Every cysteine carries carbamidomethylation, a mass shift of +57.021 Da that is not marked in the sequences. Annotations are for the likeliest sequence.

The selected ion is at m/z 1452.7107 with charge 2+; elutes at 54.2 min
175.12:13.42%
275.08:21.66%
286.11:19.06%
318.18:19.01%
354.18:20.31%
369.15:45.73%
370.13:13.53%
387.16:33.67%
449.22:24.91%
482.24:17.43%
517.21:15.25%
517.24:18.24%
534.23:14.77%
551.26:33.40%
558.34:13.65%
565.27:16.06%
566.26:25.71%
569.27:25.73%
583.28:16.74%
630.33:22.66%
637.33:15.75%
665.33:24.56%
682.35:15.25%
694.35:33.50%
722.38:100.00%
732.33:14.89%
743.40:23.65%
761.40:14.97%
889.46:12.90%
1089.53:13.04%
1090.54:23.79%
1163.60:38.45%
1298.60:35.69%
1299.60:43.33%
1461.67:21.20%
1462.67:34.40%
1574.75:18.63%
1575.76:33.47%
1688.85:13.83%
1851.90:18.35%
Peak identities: 175.12 (y1); 637.33 (y5); 694.35 (y6); 1299.60 (y11); 1462.67 (y12); 1575.76 (y13); 1688.85 (y14); 1851.90 (y15); 286.11 (b3); 387.16 (b4); 369.15 (b4-H2O); 370.13 (b4-NH3); 482.24 (b5-H2O); 583.28 (b6-H2O); 682.35 (b7-H2O); 354.18 (internal-PAGQ); 517.24 (internal-PAGQY); 630.33 (internal-PAGQYI)
First choice: NGNTITVPAGQYILYGK[+43.0058]FDDGEYGIR
Certainty: tentative

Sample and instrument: Sample source (organism): Prevotella intermedia ATCC 25611 = DSM 20706. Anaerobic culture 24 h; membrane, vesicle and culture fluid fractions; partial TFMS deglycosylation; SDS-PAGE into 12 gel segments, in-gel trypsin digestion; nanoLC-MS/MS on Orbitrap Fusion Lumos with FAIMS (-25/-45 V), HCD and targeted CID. Sample conditions: strain: ATCC 25611; medium: brain-heart infusion and tryptic soy broth with hemin, vitamin K and cysteine; time: 24 h growth. Proteolysis was carried out with trypsin. Acquired on Orbitrap Fusion Lumos.